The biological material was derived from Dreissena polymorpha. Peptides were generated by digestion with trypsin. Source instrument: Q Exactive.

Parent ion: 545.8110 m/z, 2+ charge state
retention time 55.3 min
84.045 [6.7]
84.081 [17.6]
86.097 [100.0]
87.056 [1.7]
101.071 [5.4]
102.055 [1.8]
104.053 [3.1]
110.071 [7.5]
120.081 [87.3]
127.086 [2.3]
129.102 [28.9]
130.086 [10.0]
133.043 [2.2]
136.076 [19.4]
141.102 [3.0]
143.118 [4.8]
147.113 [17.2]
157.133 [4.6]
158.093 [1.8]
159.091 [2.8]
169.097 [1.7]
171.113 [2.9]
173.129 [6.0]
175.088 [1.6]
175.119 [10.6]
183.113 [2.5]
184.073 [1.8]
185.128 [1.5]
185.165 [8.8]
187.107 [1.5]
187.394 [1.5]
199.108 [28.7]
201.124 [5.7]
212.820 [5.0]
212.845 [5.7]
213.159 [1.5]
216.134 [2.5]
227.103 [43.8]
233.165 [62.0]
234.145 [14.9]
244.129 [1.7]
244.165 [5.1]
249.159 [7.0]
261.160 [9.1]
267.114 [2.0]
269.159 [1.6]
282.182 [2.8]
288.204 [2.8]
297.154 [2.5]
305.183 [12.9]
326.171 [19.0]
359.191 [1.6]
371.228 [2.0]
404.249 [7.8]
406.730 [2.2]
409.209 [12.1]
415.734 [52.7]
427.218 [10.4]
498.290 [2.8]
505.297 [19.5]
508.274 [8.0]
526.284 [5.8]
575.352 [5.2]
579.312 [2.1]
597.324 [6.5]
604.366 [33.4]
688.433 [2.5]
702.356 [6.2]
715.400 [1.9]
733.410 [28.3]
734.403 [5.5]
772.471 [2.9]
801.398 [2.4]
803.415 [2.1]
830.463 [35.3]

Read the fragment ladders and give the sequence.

For the precursor at m/z 545.8110 in charge state 2+, the neutral mass is 1089.607 Da.

Stepping through the y ions from the C-terminus, beginning from water plus a proton (19.018):
y1 147.113: +128.095 = K
y2 234.145: +87.032 = S
y3 305.183: +71.038 = A
y4 404.249: +99.066 = V
y5 505.297: +101.048 = T
y6 604.366: +99.069 = V
y7 733.410: +129.044 = E
y8 830.463: +97.053 = P
Taking the last y ion from MH+ leaves 260.15 = tentatively F + L/I, order unknown

Sequence with mass gaps: <gap 260.15>PEVTVASK.

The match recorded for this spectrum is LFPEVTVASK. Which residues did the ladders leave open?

- LF: calculated 260.152, observed 260.15
Calculated mass 1089.607 Da; observed 1089.607 Da.

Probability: 99%
Peak annotations: 84.045 Imm-E-H2O; 84.081 Imm-K-NH3; 86.097 Imm-L/I; 102.055 Imm-E; 120.081 Imm-F; 129.102 y(1)-H2O; 130.086 y(1)-NH3; 143.118 internal VA-CO; 147.113 y(1); 171.113 internal VA; 173.129 internal VT-CO; 183.113 internal VT-H2O; 199.108 internal PE-CO; 201.124 internal VT; 216.134 y(2)-H2O; 227.103 internal PE; 233.165 a(2); 234.145 y(2); 261.160 b(2); 305.183 y(3); 326.171 internal PEV; 359.191 internal TVAS; 371.228 internal VTVA; 404.249 y(4); 406.730 y(8)-H2O 2+; 415.734 y(8) 2+; 427.218 internal PEVT; 505.297 y(5); 526.284 internal PEVTV; 597.324 internal PEVTVA; 604.366 y(6); 715.400 y(7)-H2O; 733.410 y(7); 830.463 y(8)